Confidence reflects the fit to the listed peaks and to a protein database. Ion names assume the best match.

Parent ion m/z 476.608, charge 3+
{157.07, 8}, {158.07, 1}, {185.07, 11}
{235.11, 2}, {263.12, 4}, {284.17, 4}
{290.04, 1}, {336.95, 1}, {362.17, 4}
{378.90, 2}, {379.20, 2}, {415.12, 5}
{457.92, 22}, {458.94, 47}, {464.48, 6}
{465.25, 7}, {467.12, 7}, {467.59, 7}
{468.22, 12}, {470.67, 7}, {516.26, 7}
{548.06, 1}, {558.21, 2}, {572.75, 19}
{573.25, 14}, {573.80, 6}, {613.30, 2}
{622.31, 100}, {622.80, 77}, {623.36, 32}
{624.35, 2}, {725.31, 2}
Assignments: 458.94: y9++; 516.26: y10++; 572.75: y11++; 622.31: y12++; 185.07: b2; 284.17: b3; 613.30: y12-H2O++; 157.07: a2; 470.67: precursor-H2O+++
Top hit: AIVIDDKDAGALVK (0.90)
Mods: none
Formula: C63H110N16O21
Explained intensity: 48%
Backbone bonds with an ion: 4 of 13
Source protein: DNA repair protein RAD2 (RAD2, P07276)
Protein positions: 304-317
Species: Saccharomyces cerevisiae

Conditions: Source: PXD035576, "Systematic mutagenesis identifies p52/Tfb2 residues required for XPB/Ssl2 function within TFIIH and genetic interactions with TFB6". Species sampled: Saccharomyces cerevisiae. Recorded for this sample: material: Rad3-protein A immunoprecipitate (TFIIH) from whole-cell extract; medium: CSM minus leucine; extract: IgG pull-down, TEV elution, trypsin digest. Enzyme used for proteolysis: trypsin. Note that the instrument was Orbitrap Eclipse. Expect fragment mass errors of up to 0.5 m/z.